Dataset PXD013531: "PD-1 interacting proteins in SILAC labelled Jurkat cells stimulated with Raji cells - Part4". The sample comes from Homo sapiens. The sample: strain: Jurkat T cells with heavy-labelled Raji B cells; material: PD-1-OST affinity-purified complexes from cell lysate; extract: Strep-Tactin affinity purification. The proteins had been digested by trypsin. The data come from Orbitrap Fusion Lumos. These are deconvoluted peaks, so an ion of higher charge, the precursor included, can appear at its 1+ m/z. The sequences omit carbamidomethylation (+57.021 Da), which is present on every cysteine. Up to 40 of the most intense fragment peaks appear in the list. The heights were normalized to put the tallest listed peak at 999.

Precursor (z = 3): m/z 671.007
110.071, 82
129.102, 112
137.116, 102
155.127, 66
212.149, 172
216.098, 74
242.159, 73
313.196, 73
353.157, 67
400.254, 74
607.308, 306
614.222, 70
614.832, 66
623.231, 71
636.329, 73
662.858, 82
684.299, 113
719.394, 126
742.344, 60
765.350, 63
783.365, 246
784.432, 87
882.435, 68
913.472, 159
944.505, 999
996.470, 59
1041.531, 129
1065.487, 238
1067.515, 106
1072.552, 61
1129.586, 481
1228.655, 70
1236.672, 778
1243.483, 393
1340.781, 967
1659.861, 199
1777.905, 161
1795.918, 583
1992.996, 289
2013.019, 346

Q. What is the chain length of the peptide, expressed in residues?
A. Residues: 19.

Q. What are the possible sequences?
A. SQHTTEVVGGAPQHEQIGK(+8.01)
Estimated confidence: firm

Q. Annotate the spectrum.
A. 110.071: imm. H; 137.116: y1-H2O+; 155.127: y1+; 212.149: y2+; 216.098: b2+; 353.157: b3+; 614.832: y12++; 684.299: b6+; 719.394: y6+; 765.350: b7-H2O+; 783.365: b7+; 882.435: b8+; 944.505: y8+; 996.470: b10+; 1067.515: b11+; 1129.586: y11+; 1228.655: y12+; 1777.905: y17-H2O+; 1795.918: y17+